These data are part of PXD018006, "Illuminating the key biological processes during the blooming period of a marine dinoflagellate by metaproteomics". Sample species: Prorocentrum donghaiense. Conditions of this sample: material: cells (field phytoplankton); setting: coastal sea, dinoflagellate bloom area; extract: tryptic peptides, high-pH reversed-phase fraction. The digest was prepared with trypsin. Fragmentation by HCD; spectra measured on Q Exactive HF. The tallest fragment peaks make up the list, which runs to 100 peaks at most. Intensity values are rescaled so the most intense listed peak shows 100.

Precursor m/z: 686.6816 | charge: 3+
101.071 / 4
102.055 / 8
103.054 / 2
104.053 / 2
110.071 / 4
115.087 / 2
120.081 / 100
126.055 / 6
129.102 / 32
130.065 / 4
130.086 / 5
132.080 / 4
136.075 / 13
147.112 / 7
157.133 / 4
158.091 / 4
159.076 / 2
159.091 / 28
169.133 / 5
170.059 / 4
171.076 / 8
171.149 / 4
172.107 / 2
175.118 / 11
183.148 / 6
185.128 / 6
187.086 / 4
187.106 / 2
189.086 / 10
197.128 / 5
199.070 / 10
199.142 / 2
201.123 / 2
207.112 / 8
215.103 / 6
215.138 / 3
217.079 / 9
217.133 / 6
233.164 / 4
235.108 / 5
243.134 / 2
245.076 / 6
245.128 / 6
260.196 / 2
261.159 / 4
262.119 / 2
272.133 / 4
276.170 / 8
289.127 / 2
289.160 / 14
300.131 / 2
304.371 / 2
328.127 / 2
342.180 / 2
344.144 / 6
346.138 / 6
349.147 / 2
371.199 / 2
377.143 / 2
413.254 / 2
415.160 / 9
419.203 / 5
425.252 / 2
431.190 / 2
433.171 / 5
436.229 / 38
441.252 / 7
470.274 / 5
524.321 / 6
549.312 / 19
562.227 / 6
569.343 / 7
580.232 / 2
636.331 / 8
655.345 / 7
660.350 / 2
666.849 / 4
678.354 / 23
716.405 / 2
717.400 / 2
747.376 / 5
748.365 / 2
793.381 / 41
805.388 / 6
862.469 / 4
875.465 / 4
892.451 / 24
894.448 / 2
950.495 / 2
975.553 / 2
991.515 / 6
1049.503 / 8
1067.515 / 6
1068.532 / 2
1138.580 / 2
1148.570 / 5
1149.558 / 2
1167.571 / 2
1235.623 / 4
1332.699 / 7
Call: ESFSFKPPFVVDEIFGGR, probability 99%
Modifications: none
Calculated mass: 2057.0258 Da
Precursor mass error: -1.4 ppm
Share of listed intensity explained: 65%
Backbone bonds with an ion: 11 of 17
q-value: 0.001
Observed mass: 2057.023 Da
Order not fixed by the main ion series: E1-S2, F3-K6
Annotated peaks: 120.081 [imm(F)] | 793.381 [y7] | 436.229 [y4] | 892.451 [y8] | 678.354 [y6] | 549.312 [y5] | 289.160 [y3] | 175.118 [y1] | 199.070 [b2-H2O] | 189.086 [a2] | 217.079 [b2] | 207.112 [int SF-CO] | 102.055 [a1] | 1049.503 [b9-H2O] | 276.170 [int FK] | 1332.699 [y12] | 655.345 [int PPFVVD] | 344.144 [int VDE] | 245.076 [int DE] | 215.103 [int VD] | 217.133 [int PF-CO] | 346.138 [b3-H2O] | 805.388 [b7-H2O] | 991.515 [y9] | 1067.515 [b9] | 245.128 [int PF] | 419.203 [y4-NH3] | 433.171 [b4-H2O] | 1148.570 [b10-H2O] | 470.274 [int FKPP] | 235.108 [int SF] | 171.149 [int VV-CO] | 233.164 [int IF-CO] | 272.133 [y3-NH3] | 158.091 [y1-NH3] | 261.159 [int IF] | 666.849 [y12 2+] | 215.138 [int EI-CO] | 187.106 [int VD-CO] | 342.180 [int PPF] | 1149.558 [b10-NH3] | 660.350 [y6-H2O] | 1138.580 [y10] | 262.119 [int FGG] | 580.232 [b5-H2O] | 199.142 [int VV] | 243.134 [int EI]